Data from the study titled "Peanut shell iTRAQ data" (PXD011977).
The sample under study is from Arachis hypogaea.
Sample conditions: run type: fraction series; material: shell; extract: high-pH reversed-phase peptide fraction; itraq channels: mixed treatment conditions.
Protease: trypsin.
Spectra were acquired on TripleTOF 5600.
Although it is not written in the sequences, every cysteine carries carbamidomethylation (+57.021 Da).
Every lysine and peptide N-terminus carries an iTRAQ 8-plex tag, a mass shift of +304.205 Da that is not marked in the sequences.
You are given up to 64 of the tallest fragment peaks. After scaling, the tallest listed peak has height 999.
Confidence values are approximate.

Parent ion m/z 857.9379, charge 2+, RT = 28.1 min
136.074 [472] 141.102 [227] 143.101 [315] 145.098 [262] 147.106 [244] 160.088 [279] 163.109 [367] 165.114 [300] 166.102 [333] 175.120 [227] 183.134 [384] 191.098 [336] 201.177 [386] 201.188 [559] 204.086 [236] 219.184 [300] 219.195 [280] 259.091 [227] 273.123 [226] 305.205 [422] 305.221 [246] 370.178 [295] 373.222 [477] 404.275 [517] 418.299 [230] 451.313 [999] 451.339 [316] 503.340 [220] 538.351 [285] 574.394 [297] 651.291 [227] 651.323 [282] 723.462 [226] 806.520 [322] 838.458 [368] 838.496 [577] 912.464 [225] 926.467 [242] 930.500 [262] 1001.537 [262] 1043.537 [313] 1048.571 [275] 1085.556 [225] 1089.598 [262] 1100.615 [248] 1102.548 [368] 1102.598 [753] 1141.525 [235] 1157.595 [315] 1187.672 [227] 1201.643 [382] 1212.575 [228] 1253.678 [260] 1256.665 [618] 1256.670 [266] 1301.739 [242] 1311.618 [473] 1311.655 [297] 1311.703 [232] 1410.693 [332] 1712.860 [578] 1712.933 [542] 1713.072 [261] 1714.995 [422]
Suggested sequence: VVAVEFDTYPN(deam)R, unlikely, 30%
Observed mass: 1713.861 Da
Matched peaks: {"y1": 175.12, "y9": 1141.53, "y10": 1212.58, "y11": 1311.62, "b1": 404.28, "b2": 503.34, "b3": 574.39, "y2-NH3": 273.12, "y3-NH3": 370.18, "Y immonium": 136.07}